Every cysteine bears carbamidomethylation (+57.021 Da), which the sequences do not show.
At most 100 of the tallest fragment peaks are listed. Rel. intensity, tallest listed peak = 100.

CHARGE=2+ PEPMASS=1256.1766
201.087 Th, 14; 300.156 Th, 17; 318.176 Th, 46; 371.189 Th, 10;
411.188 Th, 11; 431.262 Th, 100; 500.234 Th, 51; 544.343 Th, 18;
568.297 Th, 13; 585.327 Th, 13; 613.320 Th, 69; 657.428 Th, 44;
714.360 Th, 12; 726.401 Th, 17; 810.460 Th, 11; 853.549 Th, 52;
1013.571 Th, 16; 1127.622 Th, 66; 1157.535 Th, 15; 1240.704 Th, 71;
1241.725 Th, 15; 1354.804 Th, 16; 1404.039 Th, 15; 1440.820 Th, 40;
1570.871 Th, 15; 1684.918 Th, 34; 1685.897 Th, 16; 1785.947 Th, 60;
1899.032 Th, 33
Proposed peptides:
1. AELDALLTDESLINCPVLILGNK | confident, 99%
PTMs: only the fixed ones
Bond coverage: 13 of 22
Source protein: small monomeric GTPase (NEZAVI_LOCUS15183, A0A9P0HSI1)
Location: 108-130
Precursor neutral mass: 2510.339 Da
Order taken from the database: A1-E2, L3-A5, T8-E10, S11-L12, P16-V17, G21-K23
Ion assignments: b2 201.087, LDA internal 300.156, y3 318.176, b4-18 411.188, y4 431.262, b5 500.234, y5 544.343, a6 585.327, b6 613.320, y6 657.428, b7 726.401, y8 853.549, y9 1013.571, y10 1127.622, y11 1240.704, y13 1440.820, y16 1785.947, y17 1899.032

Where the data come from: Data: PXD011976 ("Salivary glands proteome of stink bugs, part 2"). The sample analysed here came from Nezara viridula. Recorded for this sample: material: salivary glands; sex and stage: mature female; extract: soluble protein extract, trypsin digest. Proteins were digested with trypsin. Analysis was carried out on Q Exactive Plus.